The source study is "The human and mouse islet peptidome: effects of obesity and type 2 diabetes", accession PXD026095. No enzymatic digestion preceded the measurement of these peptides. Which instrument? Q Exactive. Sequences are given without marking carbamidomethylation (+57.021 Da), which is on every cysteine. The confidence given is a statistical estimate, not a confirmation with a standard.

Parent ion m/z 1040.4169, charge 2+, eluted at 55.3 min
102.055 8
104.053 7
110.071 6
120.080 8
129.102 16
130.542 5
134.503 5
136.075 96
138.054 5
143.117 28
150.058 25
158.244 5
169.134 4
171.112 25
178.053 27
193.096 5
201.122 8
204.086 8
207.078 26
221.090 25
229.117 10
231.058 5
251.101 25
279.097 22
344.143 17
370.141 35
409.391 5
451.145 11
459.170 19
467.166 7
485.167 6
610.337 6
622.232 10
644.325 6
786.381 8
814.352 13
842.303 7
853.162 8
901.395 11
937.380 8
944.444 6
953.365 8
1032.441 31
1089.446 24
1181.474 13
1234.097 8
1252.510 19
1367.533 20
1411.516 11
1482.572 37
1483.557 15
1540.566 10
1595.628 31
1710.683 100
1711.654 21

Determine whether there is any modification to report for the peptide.
No, none.

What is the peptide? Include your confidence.
GLEDDQRSMGYDDLDYGM
Posterior probability: 0.99

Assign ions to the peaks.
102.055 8 Imm-E
104.053 7 Imm-M
110.071 6 unknown
120.080 8 unknown
129.102 16 unknown
130.542 5 unknown
134.503 5 unknown
136.075 96 Imm-Y
138.054 5 unknown
143.117 28 a2+
150.058 25 y1+
158.244 5 unknown
169.134 4 unknown
171.112 25 b2+
178.053 27 unknown
193.096 5 int(GY-CO)
201.122 8 int(DL-CO)
204.086 8 unknown
207.078 26 y2+
221.090 25 int(GY)
229.117 10 int(DL)
231.058 5 int(DD)
251.101 25 int(YD-CO)
279.097 22 int(YD)
344.143 17 int(DDL)
370.141 35 y3+
409.391 5 unknown
451.145 11 int(GYDD)
459.170 19 int(DDLD)
467.166 7 unknown
485.167 6 y4+
610.337 6 unknown
622.232 10 unknown
644.325 6 unknown
786.381 8 unknown
814.352 13 unknown
842.303 7 unknown
853.162 8 unknown
901.395 11 b8+
937.380 8 b16++
944.444 6 unknown
953.365 8 unknown
1032.441 31 b9+
1089.446 24 unknown
1181.474 13 unknown
1234.097 8 unknown
1252.510 19 b11+
1367.533 20 unknown
1411.516 11 unknown
1482.572 37 b13+
1483.557 15 unknown
1540.566 10 unknown
1595.628 31 unknown
1710.683 100 b15+
1711.654 21 unknown

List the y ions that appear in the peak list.
y1, y2, y3 and y4.

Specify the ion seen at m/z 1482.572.
The ion b13+ gives the peak at m/z 1482.572; it corresponds to the first 13 residues (GLEDDQRSMGYDD), charge 1+.

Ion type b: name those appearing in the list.
b2, b8, b9, b11, b13, b15 and b16.